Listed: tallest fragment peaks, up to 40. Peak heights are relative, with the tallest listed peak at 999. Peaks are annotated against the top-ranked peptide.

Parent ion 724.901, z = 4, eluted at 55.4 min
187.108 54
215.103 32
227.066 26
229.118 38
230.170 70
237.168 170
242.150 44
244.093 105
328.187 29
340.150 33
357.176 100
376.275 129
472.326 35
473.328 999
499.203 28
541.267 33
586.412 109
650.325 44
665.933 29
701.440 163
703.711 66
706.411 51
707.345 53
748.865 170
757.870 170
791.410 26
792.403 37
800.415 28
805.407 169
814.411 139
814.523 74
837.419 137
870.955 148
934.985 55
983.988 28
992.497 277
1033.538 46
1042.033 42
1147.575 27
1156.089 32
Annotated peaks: 376.28 (y1), 473.33 (y2), 237.17 (y2++), 586.41 (y3), 701.44 (y4), 814.52 (y5), 837.42 (b5), 1033.54 (b7), 650.33 (b9++), 707.35 (b10++), 757.87 (b11++), 814.41 (b12++), 870.96 (b13++), 934.99 (b14++), 992.50 (b15++), 1042.03 (b16++), 1156.09 (b18++), 748.87 (b11-H2O++), 805.41 (b12-H2O++), 983.99 (b15-NH3++), 1147.58 (b18-NH3++), 187.11 (int. DV-CO), 215.10 (int. DV), 229.12 (int. ID), 242.15 (int. LQ), 244.09 (int. EN), 328.19 (int. DVI), 357.18 (int. LQD), 230.17 (tag ion)
Peptide candidates: {"(+229.16)-EYSIDPVHENTILQDVIDLPK(+229.16)": "high, 99%"}
PTMs: a TMT 6/10/11-plex tag on the N-terminus and a TMT 6/10/11-plex tag on K21; Formula: C125[13C]8H212N28[15N]2O41; Calculated monoisotopic mass: 2895.5635 Da; Explained intensity: 90%; Bond coverage: 14 of 20; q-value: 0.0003; From protein: TolC family protein (DQK91_01455, A0A6P1ZLE0); Location: 40-60; Protein's organism: Oceanidesulfovibrio marinus; Measured neutral mass: 2895.575 Da

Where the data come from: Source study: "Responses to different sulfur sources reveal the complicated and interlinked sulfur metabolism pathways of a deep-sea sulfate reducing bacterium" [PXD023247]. Species: Oceanidesulfovibrio marinus. Experimental condition: run type: fraction series; strain: CS1; material: cells. The peptides result from digestion with trypsin. For these measurements the instrument was Q Exactive Plus and fragmentation was done by HCD.